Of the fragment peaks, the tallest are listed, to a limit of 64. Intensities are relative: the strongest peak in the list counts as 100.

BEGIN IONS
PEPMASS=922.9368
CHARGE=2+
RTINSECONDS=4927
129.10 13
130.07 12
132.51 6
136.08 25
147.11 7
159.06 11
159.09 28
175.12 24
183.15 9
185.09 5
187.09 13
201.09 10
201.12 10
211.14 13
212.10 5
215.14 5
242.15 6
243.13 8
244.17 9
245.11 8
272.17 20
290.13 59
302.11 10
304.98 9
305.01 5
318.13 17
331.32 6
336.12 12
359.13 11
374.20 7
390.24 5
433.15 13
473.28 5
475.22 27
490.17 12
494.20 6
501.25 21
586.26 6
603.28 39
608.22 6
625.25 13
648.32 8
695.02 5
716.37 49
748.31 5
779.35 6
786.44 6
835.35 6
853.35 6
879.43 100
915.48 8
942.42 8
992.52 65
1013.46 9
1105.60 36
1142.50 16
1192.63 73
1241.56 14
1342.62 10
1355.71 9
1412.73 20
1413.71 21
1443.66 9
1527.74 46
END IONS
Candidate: MWDGYSLLYIQGNER (confidence 99%)
Modifications: none; Precursor mass error: +1.5 ppm; Backbone bonds with an ion: 11 of 14; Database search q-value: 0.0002; Measured neutral mass: 1843.859 Da
What each peak is: 136.08 (imm(Y)) | 159.09 (imm(W)) | 175.12 (y1) | 201.12 (SL internal) | 242.15 (IQ internal) | 290.13 (a2) | 302.11 (WD internal) | 318.13 (b2) | 336.12 (DGY internal) | 359.13 (WDG internal) | 433.15 (b3) | 475.22 (y4) | 490.17 (b4) | 586.26 (y5-NH3) | 603.28 (y5) | 716.37 (y6) | 835.35 (b7-H2O) | 853.35 (b7) | 879.43 (y7) | 992.52 (y8) | 1105.60 (y9) | 1192.63 (y10) | 1355.71 (y11) | 1412.73 (y12) | 1527.74 (y13)

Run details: The protease here was trypsin. Spectra were recorded on Q Exactive HF-X using HCD fragmentation.